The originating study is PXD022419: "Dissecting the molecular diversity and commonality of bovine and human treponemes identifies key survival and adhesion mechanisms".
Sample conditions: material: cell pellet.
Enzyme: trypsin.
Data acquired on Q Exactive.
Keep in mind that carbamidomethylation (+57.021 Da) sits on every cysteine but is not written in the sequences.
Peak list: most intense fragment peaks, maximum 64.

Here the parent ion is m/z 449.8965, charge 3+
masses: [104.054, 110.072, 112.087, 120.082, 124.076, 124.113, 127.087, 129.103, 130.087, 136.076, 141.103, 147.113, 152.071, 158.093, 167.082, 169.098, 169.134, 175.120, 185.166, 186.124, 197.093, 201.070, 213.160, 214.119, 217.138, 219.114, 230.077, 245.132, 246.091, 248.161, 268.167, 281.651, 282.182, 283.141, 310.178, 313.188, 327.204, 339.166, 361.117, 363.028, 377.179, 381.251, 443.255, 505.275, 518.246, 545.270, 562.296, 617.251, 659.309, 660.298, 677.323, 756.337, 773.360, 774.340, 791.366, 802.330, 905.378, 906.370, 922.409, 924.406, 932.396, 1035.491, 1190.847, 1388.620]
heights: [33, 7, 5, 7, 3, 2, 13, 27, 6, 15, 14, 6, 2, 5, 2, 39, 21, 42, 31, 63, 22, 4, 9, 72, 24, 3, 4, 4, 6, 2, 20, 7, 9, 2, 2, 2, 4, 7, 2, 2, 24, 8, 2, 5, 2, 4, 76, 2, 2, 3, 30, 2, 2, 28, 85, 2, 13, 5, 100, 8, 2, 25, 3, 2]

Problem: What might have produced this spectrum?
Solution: VNVIMNDGKSDR
Estimated probability: 99%
Not ruled out: n/a

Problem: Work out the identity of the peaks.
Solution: y1 175.120; y3 377.179; y4 505.275; y5 562.296; y5^2 281.651; y6 677.323; y6^2 339.166; y7 791.366; y8 922.409; y9 1035.491; y9^2 518.246; b2 214.119; b3 313.188; y1-17 158.093; y5-17 545.270; y6-18 659.309; y6-17 660.298; y7-18 773.360; y7-17 774.340; y8-17 905.378; b2-17 197.093; a2 186.124; internal-VI-28 185.166; internal-VI 213.160; internal-IM-28 217.138; internal-ND 230.077; internal-IM 245.132; internal-MN 246.091; internal-NVI 327.204; internal-MND 361.117; imm. M 104.054; imm. R-17 112.087

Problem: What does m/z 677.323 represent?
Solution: m/z 677.323, ion y6, the last 6 residues (DGKSDR), charge 1+.

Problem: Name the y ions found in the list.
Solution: y1, y3, y4, y5, y6, y7, y8 and y9.

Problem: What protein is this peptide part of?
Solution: Lipoprotein (FUT82_09020, A0A0B7GX95, Treponema phagedenis), residues 165 to 176.